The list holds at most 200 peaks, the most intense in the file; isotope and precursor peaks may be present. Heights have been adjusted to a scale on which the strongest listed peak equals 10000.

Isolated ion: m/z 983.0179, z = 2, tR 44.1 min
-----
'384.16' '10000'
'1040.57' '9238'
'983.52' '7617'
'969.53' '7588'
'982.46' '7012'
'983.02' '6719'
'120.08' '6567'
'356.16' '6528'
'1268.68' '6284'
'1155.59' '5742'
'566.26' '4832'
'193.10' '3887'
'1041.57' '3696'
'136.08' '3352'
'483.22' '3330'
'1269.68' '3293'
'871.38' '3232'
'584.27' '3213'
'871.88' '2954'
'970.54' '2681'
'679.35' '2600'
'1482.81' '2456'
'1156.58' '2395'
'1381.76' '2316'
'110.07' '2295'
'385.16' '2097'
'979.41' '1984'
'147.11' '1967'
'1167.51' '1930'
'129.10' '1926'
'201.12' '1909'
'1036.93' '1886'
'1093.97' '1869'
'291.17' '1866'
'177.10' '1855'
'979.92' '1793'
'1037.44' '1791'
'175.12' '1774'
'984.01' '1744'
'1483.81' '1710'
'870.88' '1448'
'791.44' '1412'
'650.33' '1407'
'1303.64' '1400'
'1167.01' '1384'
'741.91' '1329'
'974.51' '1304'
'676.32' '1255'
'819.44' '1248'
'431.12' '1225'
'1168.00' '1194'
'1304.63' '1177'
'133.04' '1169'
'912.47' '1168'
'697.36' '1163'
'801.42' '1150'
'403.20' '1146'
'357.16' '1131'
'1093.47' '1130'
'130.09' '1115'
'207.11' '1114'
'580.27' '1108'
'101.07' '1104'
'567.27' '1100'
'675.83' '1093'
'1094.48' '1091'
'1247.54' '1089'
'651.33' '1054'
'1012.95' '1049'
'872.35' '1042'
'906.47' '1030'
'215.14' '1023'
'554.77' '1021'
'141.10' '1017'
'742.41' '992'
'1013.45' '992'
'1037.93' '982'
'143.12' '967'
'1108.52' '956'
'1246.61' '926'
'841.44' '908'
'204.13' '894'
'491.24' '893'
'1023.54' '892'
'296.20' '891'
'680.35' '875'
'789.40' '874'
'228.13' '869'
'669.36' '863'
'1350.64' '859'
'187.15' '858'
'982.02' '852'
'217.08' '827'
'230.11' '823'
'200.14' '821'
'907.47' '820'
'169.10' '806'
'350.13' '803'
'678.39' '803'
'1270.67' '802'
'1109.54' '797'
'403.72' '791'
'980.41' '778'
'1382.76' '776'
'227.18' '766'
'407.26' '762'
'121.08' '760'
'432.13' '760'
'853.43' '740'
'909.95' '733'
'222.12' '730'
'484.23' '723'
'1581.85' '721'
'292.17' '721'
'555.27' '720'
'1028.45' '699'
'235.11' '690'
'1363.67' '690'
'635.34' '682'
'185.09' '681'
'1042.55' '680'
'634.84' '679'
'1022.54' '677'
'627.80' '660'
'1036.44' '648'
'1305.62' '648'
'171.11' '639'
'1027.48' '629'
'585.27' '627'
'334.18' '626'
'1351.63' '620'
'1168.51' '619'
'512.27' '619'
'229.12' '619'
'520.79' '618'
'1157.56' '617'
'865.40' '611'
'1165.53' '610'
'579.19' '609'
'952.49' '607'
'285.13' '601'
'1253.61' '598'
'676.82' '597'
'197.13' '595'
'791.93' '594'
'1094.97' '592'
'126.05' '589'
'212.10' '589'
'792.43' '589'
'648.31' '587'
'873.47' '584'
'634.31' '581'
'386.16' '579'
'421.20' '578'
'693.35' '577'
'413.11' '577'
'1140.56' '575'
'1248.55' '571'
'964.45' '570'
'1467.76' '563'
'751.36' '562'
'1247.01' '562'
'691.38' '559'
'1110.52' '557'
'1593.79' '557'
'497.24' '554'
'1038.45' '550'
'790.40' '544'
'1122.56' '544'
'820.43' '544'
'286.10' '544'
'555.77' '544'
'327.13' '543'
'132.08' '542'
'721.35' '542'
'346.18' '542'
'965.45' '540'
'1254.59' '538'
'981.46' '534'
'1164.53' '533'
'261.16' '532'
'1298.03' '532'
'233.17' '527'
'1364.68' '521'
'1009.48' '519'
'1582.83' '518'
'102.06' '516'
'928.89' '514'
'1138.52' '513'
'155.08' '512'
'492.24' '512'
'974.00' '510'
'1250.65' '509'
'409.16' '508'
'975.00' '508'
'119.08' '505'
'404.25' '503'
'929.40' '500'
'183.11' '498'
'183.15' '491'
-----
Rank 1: [+57.0215]-YYVTIIDAPGHRDFIK
Confidence: 0.65
Other possibilities: other (confidence 0.35)
Measured neutral mass: 1964.021 Da
Assignments:
  384.16 b2+
  1040.57 y9+
  983.52 p++ 13C
  969.53 y8+
  983.02 p++
  120.08 Imm-F
  356.16 a2+
  1268.68 y11+
  1155.59 y10+
  566.26 b4-H2O+
  193.10 a1+
  1041.57 y9+ 13C
  136.08 Imm-Y
  483.22 b3+
  1269.68 y11+ 13C
  584.27 b4+
  970.54 y8+ 13C
  679.35 b5-H2O+
  1482.81 y13+
  1381.76 y12+
  110.07 Imm-H
  385.16 b2+ 13C
  147.11 y1+
  129.10 y1-H2O+
  201.12 internal VT
  1483.81 y13+ 13C
  791.44 y14++
  741.91 y13++
  974.51 p-NH3++
  697.36 b5+
  357.16 a2+ 13C
  130.09 y1-NH3+
  567.27 b4-H2O+ 13C
  215.14 internal TI
  141.10 internal AP-CO
  742.41 y13++ 13C
  1023.54 y9-NH3+
  680.35 b5-H2O+ 13C
  669.36 a5+
  187.15 internal TI-CO
  169.10 internal AP
  678.39 y5+
  1382.76 y12+ 13C
  227.18 internal II
  407.26 y3+
  121.08 Imm-F 13C
  909.95 b15++
  484.23 b3+ 13C
  635.34 y11++ 13C
  634.84 y11++
  585.27 b4+ 13C
  512.27 y9-NH3++
  229.12 internal ID
  520.79 y9++
  197.13 internal TI-H2O
  386.16 b2+ 13C2
  691.38 y12++
  261.16 internal FI
  233.17 internal FI-CO
  155.08 internal PG
  975.00 p-NH3++ 13C
  183.11 internal VT-H2O

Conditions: Organisms in this study: Homo sapiens and Mus musculus. Digestion protease: trypsin. Fragmentation method: HCD.